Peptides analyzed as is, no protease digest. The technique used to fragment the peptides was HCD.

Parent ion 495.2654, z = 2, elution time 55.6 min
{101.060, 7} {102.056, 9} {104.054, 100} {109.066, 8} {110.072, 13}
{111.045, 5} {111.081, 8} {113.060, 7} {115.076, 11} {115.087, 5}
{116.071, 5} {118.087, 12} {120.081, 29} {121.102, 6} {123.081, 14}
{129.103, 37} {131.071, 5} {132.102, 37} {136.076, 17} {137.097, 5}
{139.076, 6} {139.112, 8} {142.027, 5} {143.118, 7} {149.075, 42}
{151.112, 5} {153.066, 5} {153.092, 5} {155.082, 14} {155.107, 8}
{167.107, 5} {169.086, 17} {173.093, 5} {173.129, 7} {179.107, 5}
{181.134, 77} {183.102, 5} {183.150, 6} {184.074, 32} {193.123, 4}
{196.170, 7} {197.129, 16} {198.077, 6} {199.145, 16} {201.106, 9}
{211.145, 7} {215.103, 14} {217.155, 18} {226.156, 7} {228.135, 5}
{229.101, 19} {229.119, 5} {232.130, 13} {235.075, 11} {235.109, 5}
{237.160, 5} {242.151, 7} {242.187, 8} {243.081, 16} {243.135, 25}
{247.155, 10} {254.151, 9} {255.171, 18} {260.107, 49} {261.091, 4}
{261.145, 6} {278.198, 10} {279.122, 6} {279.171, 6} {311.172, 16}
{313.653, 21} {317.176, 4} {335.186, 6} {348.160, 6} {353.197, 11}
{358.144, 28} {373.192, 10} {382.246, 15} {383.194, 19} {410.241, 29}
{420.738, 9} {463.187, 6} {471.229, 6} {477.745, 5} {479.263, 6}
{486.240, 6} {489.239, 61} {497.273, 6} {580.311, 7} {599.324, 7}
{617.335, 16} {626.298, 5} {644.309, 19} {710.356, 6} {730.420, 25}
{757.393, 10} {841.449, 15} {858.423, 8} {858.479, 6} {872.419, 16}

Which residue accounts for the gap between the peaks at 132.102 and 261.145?
The residue mass of glutamate (E) is 129.043, which matches the gap of 129.043.

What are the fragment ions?
102.056 imm E, 104.054 imm M, 132.102 y1, 243.081 b2-NH3, 243.135 y2-H2O, 260.107 b2, 261.145 y2, 358.144 internal PME, 373.192 b3, 420.738 y7-H2O++, 471.229 y4-H2O, 486.240 internal KPME, 489.239 y4, 599.324 y5-H2O, 617.335 y5, 730.420 y6, 841.449 y7-NH3, 858.423 b7, 858.479 y7

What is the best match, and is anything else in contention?
#1 MQLKPMEI | secure

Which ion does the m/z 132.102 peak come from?
What appears at m/z 132.102 is y1, namely the last residue (I), charge 1+.

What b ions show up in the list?
b2, b3 and b7.

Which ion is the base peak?
The signal at m/z 104.054 corresponds to imm M, namely the immonium ion of methionine.